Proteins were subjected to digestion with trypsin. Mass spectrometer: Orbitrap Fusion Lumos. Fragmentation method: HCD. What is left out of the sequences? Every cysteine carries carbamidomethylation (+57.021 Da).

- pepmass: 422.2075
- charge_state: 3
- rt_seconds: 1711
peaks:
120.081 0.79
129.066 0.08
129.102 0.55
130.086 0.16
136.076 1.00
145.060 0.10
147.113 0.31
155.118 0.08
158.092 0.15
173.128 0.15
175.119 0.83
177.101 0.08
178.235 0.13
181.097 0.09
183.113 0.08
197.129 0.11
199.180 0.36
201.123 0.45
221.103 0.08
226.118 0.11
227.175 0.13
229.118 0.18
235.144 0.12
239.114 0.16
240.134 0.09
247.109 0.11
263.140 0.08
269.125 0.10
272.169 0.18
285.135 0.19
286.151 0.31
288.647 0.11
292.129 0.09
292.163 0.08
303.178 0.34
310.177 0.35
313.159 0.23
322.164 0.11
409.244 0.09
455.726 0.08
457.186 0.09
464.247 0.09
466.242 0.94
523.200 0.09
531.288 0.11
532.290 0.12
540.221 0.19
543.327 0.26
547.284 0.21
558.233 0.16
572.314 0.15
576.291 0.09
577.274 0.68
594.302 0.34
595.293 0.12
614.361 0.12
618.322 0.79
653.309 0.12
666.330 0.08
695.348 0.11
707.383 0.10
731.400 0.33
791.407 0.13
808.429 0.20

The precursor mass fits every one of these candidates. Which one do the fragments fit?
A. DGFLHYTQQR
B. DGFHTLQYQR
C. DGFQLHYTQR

DGFHTLQYQR, candidate B. Compare the matched b and y ions: 4 for A, 8 for B and 2 for C.

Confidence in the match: 0.99
Fragment annotation: 175.119 y1, 303.178 y2, 466.242 y3, 594.302 y4, 707.383 y5, 808.429 y6, 457.186 b4, 558.233 b5, 158.092 y1-NH3, 286.151 y2-NH3, 576.291 y4-H2O, 577.274 y4-NH3, 791.407 y6-NH3, 464.247 y7-H2O^2, 540.221 b5-H2O, 653.309 b6-H2O, 145.060 a2, 292.129 a3, 221.103 int. HT-H2O, 239.114 int. HT, 285.135 int. FH, 120.081 imm(F), 136.076 imm(Y)